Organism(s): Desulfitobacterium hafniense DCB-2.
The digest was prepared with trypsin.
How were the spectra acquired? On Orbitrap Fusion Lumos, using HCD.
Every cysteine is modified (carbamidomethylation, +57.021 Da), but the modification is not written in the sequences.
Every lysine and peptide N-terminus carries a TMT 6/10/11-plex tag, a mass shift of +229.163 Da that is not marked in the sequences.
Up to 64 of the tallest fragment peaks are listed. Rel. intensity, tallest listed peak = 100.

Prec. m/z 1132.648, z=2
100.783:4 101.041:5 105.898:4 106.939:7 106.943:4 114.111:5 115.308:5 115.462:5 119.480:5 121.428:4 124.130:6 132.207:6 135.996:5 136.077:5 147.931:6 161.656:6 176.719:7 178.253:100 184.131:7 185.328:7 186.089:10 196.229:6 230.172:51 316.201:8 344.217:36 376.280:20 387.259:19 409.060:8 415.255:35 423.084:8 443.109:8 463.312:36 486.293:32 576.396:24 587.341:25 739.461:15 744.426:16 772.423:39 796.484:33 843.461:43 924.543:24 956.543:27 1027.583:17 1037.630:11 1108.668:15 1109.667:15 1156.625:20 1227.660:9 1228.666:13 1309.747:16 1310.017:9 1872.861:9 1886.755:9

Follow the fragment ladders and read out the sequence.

The precursor at m/z 1132.648 with charge 2+ has a neutral mass of 2263.281 Da.

The y series is read from the C-terminus and starts from water plus a proton (19.018):
y1 376.280: +357.262 = K(+229.16)
y2 463.312: +87.032 = S
y3 576.396: +113.084 = L/I
y4 739.461: +163.065 = Y
y5 796.484: +57.023 = G
y6 924.543: +128.059 = Q
y7 1037.630: +113.087 = L/I
y8 1108.668: +71.038 = A
How far from the last y ion to MH+? 1155.62 = residues not identified by this step

From the N-terminus, the b series, with one proton (1.007) as its origin:
b1 344.217: +343.210 = N with the terminal +229.16
b2 415.255: +71.038 = A
b3 486.293: +71.038 = A
b4 587.341: +101.048 = T
b6 772.423: +185.082 = a gap that could be A + N, or G + Q
b7 843.461: +71.038 = A
b8 956.543: +113.082 = L/I
b9 1027.583: +71.040 = A
b10 1156.625: +129.042 = E
b11 1227.660: +71.035 = A

These steps get as far as NAAT[gap 185.082]ALAEALQGYLSK, leaving the gaps open. L stands for leucine or isoleucine, which have the same mass.

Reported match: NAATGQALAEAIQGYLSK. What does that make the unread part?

185.082 Da is GQ, whose residues add up to 185.080.
Calculated mass 2263.258 Da; observed 2263.281 Da.

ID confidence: 0.99
Marked peaks: {"376.28": "y1", "463.31": "y2", "576.40": "y3", "739.46": "y4", "796.48": "y5", "924.54": "y6", "1037.63": "y7", "1108.67": "y8", "344.22": "b1", "415.26": "b2", "486.29": "b3", "587.34": "b4", "772.42": "b6", "843.46": "b7", "956.54": "b8", "1027.58": "b9", "1156.63": "b10", "1227.66": "b11", "387.26": "a2", "744.43": "a6", "186.09": "int(GQ)", "136.08": "imm(Y)", "230.17": "cleaved tag", "1109.67": "y8 M+1", "1228.67": "b11 M+1"}